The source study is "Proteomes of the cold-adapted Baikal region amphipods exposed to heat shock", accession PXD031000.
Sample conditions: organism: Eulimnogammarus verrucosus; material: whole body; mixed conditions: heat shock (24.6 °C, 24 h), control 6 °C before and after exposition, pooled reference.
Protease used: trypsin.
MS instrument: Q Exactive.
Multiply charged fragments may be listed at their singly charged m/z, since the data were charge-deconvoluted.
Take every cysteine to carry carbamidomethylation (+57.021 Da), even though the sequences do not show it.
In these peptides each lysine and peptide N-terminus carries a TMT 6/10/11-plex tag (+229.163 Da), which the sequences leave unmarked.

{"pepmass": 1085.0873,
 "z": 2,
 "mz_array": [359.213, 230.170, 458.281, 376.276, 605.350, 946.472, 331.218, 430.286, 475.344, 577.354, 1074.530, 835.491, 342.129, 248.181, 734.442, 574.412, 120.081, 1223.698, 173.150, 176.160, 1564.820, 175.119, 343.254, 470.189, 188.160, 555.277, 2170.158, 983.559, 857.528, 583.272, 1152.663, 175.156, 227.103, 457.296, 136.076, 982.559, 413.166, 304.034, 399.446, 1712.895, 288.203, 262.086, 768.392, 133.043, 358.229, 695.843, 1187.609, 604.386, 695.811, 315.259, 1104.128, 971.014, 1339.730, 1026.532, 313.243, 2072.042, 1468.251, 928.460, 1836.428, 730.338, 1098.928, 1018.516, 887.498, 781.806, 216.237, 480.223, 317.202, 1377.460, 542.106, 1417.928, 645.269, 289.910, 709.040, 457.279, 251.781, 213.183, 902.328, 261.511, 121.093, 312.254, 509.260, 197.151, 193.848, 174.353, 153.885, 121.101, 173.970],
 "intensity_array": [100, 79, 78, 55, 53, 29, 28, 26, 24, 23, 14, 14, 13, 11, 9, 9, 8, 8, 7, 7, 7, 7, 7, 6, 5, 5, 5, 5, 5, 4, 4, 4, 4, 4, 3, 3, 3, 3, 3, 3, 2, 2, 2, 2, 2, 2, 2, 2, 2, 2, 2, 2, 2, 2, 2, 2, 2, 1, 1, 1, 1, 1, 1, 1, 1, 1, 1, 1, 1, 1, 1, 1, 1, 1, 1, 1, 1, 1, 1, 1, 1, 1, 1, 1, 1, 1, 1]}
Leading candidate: EVFPEDAGLFTCVVK
Assignment confidence: very high
Elemental formula: C94[13C]8H159N19[15N]2O28S | Calculated monoisotopic mass: 2168.1593 Da | Cleavages seen: 12 of 14 | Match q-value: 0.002
Annotated peaks: 359.213 [b1] | 230.170 [tag ion] | 458.281 [b2] | 376.276 [y1] | 605.350 [b3] | 946.472 [b6] | 331.218 [a1] | 430.286 [a2] | 475.344 [y2] | 577.354 [a3] | 1074.530 [b8] | 835.491 [y5] | 342.129 [int PED] | 734.442 [y4] | 574.412 [y3] | 120.081 [imm. F] | 1223.698 [y9] | 1564.820 [y12] | 470.189 [int PEDAG] | 583.272 [int PEDAGL] | 1152.663 [y8] | 227.103 [int PE] | 982.559 [y6] | 413.166 [int PEDA] | 262.086 [int TC] | 133.043 [imm. C(cam)] | 1187.609 [b9] | 928.460 [b6-H2O]